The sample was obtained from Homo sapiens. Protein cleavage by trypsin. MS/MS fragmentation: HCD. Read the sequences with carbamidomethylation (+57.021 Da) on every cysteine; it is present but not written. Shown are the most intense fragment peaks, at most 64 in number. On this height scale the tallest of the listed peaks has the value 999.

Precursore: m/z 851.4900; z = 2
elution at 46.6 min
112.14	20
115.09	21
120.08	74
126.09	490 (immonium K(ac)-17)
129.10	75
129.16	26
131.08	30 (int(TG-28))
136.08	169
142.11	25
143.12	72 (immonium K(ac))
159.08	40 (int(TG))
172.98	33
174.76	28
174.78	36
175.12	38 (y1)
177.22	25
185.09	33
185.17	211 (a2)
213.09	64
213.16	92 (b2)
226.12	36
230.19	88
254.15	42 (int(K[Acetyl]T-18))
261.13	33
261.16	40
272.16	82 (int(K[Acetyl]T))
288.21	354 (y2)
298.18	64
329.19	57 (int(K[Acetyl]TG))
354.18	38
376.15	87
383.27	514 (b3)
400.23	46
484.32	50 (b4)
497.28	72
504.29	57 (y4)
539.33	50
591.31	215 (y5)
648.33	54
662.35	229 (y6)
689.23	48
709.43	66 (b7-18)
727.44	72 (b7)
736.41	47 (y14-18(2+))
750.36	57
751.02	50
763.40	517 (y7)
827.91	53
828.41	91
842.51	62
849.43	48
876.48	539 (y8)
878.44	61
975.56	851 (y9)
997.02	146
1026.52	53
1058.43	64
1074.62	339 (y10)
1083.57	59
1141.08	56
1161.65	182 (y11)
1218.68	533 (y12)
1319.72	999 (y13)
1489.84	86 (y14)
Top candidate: LVK[Acetyl]TGSVVLTASTDLR
Estimated confidence: 0.75
Other contenders: [Acetyl]-LVKTGSVVLTASTDLR, 0.25
These differ only in where the modification sits.
Organism: Homo sapiens